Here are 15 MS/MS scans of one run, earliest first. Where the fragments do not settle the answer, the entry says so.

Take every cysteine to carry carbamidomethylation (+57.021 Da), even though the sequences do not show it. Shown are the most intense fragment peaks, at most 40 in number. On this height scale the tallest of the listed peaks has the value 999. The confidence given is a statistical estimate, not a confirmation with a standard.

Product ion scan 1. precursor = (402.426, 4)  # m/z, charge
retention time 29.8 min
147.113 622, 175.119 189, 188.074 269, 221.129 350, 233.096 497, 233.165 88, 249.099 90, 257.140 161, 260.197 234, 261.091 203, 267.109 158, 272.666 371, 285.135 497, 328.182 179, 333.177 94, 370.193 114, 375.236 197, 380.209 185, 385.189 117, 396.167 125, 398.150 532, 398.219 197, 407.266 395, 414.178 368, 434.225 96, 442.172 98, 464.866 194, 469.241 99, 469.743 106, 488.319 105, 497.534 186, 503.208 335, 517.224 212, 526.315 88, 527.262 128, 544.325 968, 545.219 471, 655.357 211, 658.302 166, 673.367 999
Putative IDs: {"VDNDENEHQLSLR and a calcium ion in place of two protons (+37.947 Da), position not fixed by the fragments": "40%"}
Labelled peaks:
175.12  y1
375.24  y3
464.87  y11(3+)
488.32  y4
503.21  y12(3+)

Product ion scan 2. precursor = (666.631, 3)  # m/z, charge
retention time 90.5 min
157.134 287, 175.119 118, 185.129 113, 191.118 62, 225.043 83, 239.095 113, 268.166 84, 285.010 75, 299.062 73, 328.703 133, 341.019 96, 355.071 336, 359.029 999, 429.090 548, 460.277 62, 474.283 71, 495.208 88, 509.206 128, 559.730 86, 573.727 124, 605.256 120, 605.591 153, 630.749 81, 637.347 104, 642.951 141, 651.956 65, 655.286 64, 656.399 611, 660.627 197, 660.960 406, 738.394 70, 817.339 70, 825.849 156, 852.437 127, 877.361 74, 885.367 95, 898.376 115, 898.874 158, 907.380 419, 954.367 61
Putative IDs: {"ALYSNMLGEENTYLWR, carrying a calcium ion in place of two protons (+37.947 Da) at an undetermined site": "40%"}
Labelled peaks:
157.13  a2
175.12  y1
185.13  b2
474.28  y3
605.26  y14(3+)
605.59  y14(3+) iso1
637.35  y4
642.95  y15(3+)
660.63  p-H2O(3+)
660.96  p-NH3(3+)
738.39  y5
817.34  y13-NH3(2+)
825.85  y13(2+)
852.44  y6
898.38  y14-H2O(2+)
898.87  y14-NH3(2+)
907.38  y14(2+)

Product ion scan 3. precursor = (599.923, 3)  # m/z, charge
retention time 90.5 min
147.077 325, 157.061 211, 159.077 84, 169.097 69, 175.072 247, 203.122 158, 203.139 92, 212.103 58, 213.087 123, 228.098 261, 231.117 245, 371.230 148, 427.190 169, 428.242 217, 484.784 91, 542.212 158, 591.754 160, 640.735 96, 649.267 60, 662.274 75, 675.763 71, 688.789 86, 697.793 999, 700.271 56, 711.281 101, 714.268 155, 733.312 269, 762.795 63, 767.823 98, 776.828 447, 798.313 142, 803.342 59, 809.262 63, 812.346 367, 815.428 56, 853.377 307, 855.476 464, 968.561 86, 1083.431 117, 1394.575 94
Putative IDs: {"SSASAPDVDDPEAFPALA and a calcium ion in place of two protons (+37.947 Da), position not fixed by the fragments": "40%"}
Labelled peaks:
147.08  a2
157.06  b2-H2O
175.07  b2
203.14  y2
228.10  b3-H2O
371.23  y4
812.35  b9-H2O
815.43  y8
1083.43  y10
1394.58  y13

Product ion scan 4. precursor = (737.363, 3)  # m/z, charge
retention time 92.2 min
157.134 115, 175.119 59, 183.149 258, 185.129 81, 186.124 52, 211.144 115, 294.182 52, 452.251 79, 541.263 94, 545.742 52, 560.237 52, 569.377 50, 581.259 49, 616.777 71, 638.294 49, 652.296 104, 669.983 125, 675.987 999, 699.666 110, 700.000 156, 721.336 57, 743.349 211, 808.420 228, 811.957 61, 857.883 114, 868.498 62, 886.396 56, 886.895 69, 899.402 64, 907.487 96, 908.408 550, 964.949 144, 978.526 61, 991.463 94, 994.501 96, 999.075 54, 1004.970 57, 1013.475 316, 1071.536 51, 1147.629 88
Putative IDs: {"LAPITNDPTEAAAVGAVEASFK and a calcium ion in place of two protons (+37.947 Da), position not fixed by the fragments": "40%"}
Labelled peaks:
157.13  a2
183.15  internal PI-CO
185.13  b2
211.14  internal PI
294.18  y2
452.25  y4
541.26  internal PITND
675.99  y20(3+)
699.67  y21(3+)
700.00  y21(3+) iso1
743.35  y15(2+)
808.42  y8
857.88  y17(2+)
899.40  y18-H2O(2+)
907.49  y9
908.41  y18(2+)
964.95  y19(2+)
978.53  y10
1004.97  y20-NH3(2+)
1013.48  y20(2+)

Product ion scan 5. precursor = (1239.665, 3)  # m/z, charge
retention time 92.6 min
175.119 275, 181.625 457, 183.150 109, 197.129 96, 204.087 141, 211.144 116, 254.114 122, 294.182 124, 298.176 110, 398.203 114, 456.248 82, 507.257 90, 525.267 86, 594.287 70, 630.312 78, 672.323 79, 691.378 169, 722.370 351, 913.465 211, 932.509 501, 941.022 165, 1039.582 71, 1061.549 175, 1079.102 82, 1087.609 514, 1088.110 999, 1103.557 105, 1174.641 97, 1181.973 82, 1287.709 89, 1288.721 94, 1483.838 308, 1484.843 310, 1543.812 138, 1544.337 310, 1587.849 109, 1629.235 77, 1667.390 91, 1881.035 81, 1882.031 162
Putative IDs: {"SSPLSASPVSATSELQPPVPTAQPVLLEPIPQANHR with an M+1 precursor": "85%"}
Mods: none
Matched intensity: 73%
Labelled peaks:
175.12  y1
183.15  internal PL-CO
197.13  internal PV
211.14  internal PL
254.11  b3-H2O
294.18  internal PPV
298.18  internal SPL
398.20  internal PTAQ
456.25  internal PLSAS
525.27  b6-H2O
630.31  b7
722.37  y6
913.47  b10
932.51  y8
941.02  y17(2+)
1061.55  y9
1079.10  y20-NH3(2+)
1087.61  y20(2+)
1088.11  y20(2+) iso1
1174.64  y10
1287.71  y11
1288.72  y11 iso1
1483.84  y13
1484.84  y13 iso1
1881.04  y17
1882.03  y17 iso1

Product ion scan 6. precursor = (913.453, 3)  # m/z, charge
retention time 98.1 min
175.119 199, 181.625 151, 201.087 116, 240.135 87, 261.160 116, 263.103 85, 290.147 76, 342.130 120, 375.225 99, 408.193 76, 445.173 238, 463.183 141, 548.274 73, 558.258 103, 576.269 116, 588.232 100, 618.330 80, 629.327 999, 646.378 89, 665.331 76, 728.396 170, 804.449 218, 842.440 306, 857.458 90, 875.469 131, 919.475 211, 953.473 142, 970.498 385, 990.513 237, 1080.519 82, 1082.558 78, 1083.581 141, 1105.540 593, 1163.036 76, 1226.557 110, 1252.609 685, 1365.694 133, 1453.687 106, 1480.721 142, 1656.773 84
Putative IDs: {"EKPYFPIPEDYT[+27.9949]FIQNVPLEDR": "35%"}
Labelled peaks:
175.12  y1
240.14  b2-H2O
290.15  y2
342.13  internal PED
408.19  internal PYF
618.33  internal PYFPI
629.33  y5
665.33  b5
728.40  y6
842.44  y7
857.46  b7-H2O
875.47  b7
953.47  y8-NH3
970.50  y8
1083.58  y9

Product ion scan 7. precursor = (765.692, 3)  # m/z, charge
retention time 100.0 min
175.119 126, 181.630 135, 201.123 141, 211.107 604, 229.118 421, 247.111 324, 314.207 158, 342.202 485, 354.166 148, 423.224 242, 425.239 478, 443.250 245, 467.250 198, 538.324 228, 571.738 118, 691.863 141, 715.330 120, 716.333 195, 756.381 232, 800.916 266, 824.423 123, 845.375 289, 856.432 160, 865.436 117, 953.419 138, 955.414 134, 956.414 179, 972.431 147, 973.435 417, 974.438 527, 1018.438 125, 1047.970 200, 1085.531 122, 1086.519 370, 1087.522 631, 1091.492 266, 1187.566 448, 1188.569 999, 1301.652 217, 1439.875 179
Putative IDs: unidentified

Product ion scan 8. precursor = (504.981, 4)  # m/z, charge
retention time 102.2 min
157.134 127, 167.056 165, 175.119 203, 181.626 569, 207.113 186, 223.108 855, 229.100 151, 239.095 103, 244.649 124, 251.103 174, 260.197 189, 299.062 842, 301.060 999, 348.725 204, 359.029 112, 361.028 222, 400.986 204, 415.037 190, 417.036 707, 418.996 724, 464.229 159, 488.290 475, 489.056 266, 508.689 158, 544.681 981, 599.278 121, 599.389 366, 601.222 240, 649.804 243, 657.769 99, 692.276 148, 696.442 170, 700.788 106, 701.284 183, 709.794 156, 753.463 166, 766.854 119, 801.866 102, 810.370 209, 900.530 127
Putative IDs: {"SYFSSFTDDIISQPMLK with a calcium ion in place of two protons (+37.947 Da) (unlocalised)": "40%"}
Labelled peaks:
223.11  a2
244.65  y4(2+)
251.10  b2
260.20  y2
488.29  y4
599.28  y10(2+)
649.80  y11(2+)
766.85  y13(2+)
810.37  y14(2+)

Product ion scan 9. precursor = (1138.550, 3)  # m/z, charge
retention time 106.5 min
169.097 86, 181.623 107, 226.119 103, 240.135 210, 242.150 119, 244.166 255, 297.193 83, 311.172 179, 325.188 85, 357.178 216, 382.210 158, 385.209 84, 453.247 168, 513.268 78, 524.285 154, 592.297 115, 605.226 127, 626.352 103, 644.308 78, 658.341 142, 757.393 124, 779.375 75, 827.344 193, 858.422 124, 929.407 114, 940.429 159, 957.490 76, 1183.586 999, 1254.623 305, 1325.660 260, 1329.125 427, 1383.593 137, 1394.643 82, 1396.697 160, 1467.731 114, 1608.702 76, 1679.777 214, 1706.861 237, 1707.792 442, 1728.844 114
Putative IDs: unknown

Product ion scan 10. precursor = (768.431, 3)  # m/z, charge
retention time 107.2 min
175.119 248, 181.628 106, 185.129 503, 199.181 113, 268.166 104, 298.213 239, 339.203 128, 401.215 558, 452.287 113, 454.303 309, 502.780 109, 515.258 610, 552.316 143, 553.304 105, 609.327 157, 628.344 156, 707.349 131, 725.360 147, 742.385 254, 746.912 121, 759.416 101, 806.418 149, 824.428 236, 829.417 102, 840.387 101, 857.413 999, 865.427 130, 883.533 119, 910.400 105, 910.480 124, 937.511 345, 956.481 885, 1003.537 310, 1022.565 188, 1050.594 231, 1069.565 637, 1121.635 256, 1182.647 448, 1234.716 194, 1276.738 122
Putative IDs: {"IAIPGLAGAGNSVLLVS[+27.9949]NLNPER": "90%"}
Mods: formylation on S17
Matched intensity: 70%
Labelled peaks:
175.12  y1
185.13  b2
268.17  internal IPG
298.21  b3
339.20  internal AIPG
401.22  y3
452.29  b5
515.26  y4
628.34  y5
725.36  y6-NH3
742.39  y6
840.39  y7-NH3
857.41  y7
956.48  y8
1003.54  y20(2+)
1022.57  b12
1069.57  y9
1121.64  b13
1182.65  y10
1234.72  b14

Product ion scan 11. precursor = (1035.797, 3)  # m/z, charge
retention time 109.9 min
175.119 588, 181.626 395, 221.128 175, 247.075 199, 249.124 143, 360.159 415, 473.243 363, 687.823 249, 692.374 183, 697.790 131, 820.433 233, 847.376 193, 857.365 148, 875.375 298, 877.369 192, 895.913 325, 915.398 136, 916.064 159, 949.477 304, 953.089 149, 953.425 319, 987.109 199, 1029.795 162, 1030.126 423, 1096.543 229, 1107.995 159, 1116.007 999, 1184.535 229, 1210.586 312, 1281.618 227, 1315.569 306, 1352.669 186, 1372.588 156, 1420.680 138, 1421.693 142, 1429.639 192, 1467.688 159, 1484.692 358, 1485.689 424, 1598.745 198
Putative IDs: no reliable match

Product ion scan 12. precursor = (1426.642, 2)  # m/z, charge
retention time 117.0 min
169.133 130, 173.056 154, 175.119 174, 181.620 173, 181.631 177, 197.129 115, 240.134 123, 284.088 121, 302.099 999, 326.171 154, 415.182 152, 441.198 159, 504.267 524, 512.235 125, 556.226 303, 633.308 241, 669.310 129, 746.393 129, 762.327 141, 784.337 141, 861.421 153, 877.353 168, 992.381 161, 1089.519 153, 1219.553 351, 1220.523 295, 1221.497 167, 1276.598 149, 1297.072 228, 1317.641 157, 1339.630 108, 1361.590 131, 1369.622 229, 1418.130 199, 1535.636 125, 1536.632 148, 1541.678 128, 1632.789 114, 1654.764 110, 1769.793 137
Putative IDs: {"DGELPVEDDIDLSDVELDDLEKDEL plus a sodium ion in place of a proton (+21.982 Da), site not determined": "90%"}
Labelled peaks:
169.13  internal PV-CO
173.06  b2
197.13  internal PV
284.09  b3-H2O
302.10  b3
415.18  b4
504.27  y4
512.24  b5
633.31  y5
746.39  y6
762.33  b7
861.42  y7
877.35  b8
992.38  b9
1219.55  y21(2+)
1317.64  y11
1418.13  p-NH3(2+)
1535.64  b14
1536.63  b14 iso1
1632.79  y14

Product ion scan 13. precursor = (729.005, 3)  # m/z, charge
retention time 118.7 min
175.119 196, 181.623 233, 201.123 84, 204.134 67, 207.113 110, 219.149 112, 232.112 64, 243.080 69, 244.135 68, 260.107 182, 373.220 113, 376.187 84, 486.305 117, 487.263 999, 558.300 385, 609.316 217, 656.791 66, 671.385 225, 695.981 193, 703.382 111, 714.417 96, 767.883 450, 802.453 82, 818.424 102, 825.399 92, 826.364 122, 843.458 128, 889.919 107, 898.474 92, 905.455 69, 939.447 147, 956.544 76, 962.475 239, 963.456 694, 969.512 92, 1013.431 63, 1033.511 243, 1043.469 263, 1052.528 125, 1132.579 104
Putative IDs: {"VCFEDPEWEQLIGQVLGK + a calcium ion in place of two protons (+37.947 Da) (site open)": "40%"}
Labelled peaks:
204.13  y2
232.11  a2
260.11  b2
695.98  y17(3+)
767.88  y13(2+)
825.40  y14(2+)
889.92  y15(2+)
963.46  y16(2+)
1043.47  y17(2+)

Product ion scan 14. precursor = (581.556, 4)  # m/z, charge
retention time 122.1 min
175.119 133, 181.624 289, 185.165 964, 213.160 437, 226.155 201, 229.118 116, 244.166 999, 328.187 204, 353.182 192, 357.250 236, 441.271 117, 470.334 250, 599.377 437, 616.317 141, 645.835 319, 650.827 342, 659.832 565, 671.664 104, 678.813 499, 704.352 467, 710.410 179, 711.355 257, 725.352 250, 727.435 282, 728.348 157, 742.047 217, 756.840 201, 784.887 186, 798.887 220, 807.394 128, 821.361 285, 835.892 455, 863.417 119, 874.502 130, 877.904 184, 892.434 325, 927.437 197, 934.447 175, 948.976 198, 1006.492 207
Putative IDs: {"VLVDILSQVPESMFQEILPK with a calcium ion in place of two protons (+37.947 Da) (unlocalised)": "90%"}
Labelled peaks:
185.17  a2
213.16  b2
226.16  y2-H2O
229.12  internal DI
244.17  y2
328.19  internal LVD
357.25  y3
441.27  internal LVDI
470.33  y4
599.38  y5
678.81  y11(2+)
710.41  y6-NH3
727.44  y6
728.35  y12(2+)
835.89  y14(2+)
874.50  y7
892.43  y15(2+)
948.98  y16(2+)
1006.49  y17(2+)

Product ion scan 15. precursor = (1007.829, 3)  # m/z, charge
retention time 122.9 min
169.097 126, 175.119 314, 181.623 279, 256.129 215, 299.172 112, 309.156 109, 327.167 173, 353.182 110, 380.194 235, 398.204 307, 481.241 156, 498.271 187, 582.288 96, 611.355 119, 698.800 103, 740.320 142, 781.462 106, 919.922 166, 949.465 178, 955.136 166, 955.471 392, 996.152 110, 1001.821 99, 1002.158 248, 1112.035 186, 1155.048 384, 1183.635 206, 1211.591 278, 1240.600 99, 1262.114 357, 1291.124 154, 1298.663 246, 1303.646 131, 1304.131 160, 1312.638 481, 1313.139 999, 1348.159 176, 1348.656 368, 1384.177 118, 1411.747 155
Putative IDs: {"TGPAATTLSDTAAAETLIDSSEVAVIGFFK + a calcium ion in place of two protons (+37.947 Da) (site open)": "40%"}
Labelled peaks:
169.10  internal PA
256.13  b3
299.17  a4
309.16  b4-H2O
327.17  b4
380.19  b5-H2O
398.20  b5
481.24  b6-H2O
498.27  y4
582.29  b7-H2O
611.36  y5
781.46  y7
955.14  y28(3+)
955.47  y28(3+) iso1
1001.82  p-H2O(3+)
1002.16  p-NH3(3+)
1155.05  y22(2+)
1183.64  y11
1211.59  y23(2+)
1262.11  y24(2+)
1298.66  y12
1304.13  y25-NH3(2+)
1312.64  y25(2+)
1313.14  y25(2+) iso1
1348.16  y26(2+)
1348.66  y26(2+) iso1
1411.75  y13

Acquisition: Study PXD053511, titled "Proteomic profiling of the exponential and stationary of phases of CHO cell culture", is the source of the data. Sample: Cricetulus griseus. Conditions of this sample: strain: CHO-K1GS (non-antibody producing); material: cell pellet; medium: CD FortiCHO with 4 mM L-glutamine; treatment: cycloheximide before harvest; dose: 100 µg/ml for 5 min; time: 96 h (exponential phase). Enzyme used for proteolysis: trypsin. Precursors were fragmented using HCD; instrument: Orbitrap Eclipse.